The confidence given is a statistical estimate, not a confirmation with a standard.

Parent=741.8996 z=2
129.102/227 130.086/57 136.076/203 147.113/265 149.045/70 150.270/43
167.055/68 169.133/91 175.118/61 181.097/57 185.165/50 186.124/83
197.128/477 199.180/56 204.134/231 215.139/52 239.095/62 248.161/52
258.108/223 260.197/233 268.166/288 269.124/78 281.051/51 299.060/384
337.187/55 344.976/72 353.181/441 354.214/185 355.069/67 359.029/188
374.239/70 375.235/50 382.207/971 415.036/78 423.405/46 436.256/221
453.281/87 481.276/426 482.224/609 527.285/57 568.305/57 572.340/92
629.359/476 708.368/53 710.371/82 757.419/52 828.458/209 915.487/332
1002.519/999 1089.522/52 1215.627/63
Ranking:
1) (+26.02)-LGANVSSAQGPTGLGK	high
Mass error: +0.6 ppm; Share of listed intensity explained: 61%; Observed mass: 1481.785 Da; Stretches of unproven order: L1-G2, P11-T12, G13-L14
Peak labels: 129.102 (y1-H2O), 130.086 (y1-NH3), 147.113 (y1), 169.133 (a2), 186.124 (y2-H2O), 197.128 (b2), 204.134 (y2), 268.166 (b3), 354.214 (a4), 374.239 (y4), 382.207 (b4), 453.281 (a5), 481.276 (b5), 568.305 (b6), 572.340 (y6), 629.359 (y7), 708.368 (b8-H2O), 757.419 (y8), 828.458 (y9), 915.487 (y10), 1002.519 (y11), 1215.627 (y13)

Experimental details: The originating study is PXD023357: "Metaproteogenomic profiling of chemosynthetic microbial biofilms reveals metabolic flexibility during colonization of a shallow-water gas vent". The sample: organism: microbial mat metagenome (Epsilon- and Gammaproteobacteria); material: filamentous microbial biofilm; setting: shallow-water marine gas vent, about 3 m depth; extract: total protein, Laemmli buffer and urea, in-gel trypsin digest; method: label-free nanoLC-MS/MS, C18, Q Exactive HF, data-dependent acquisition. Protease used: trypsin.